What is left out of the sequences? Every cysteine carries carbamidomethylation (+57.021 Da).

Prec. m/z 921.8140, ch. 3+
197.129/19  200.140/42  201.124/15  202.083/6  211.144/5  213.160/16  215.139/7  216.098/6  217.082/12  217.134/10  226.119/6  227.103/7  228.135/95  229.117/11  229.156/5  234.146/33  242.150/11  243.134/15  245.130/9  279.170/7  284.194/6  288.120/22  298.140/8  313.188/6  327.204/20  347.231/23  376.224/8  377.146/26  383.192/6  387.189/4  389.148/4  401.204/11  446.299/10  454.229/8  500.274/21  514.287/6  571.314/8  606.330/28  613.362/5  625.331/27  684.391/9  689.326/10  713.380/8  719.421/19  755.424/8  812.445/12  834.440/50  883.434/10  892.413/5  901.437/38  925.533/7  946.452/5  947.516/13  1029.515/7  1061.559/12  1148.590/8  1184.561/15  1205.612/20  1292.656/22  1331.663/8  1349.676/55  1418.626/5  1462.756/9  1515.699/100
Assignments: y2 +SK at 234.15 | y3 +I at 347.23 | y4 +V at 446.30 | y5 +C at 606.33 | y6 +L at 719.42 | y7 +D at 834.44 | y8 +I at 947.52 | y9 +N at 1061.56 | y10 +S at 1148.59 | y11 +G at 1205.61 | y12 +S at 1292.66 | y13 +G at 1349.68 | y14 +L at 1462.76 | b2 +LV at 213.16 | b5 +SEA at 500.27 | b6 +I at 613.36 | b7 +A at 684.39 | b8 +A at 755.42 | b9 +G at 812.45 | b10 +I at 925.53 | y4-17^2+ at 215.14 | y13-18 at 1331.66 | GSG internal at 202.08 | AGI internal at 242.15 | SEA internal at 288.12 | IAAG internal at 313.19 | AIAA internal at 327.20 | FND internal at 377.15 | VSEA internal at 387.19 | DLC internal at 389.15 | SEAI internal at 401.20
Ranked matches:
1. LVSEAIAAGIFNDLGSGSNIDLCVISK (prob. 99%)
Modifications: only the fixed ones
Theoretical neutral mass: 2762.4160 Da
Mass error: +1.5 ppm
Explained intensity: 48%
Cleavages seen: 20 of 26
From protein: Proteasome subunit beta type-7 (Psmb7, P70195)
Residues: 197-223
Protein's organism: Mus musculus
Observed mass: 2762.420 Da
Order not shown by the fragments: L1-V2, S3-A5, F11-D13, S26-K27

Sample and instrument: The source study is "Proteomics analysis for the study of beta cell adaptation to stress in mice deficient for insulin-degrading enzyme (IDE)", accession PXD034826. Sample origin: Mus musculus. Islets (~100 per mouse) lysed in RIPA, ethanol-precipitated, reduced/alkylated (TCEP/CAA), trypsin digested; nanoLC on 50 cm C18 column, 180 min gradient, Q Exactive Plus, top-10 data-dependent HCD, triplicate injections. The digest was prepared with trypsin. Fragments with a clear isotope pattern were recalculated as singly charged ions.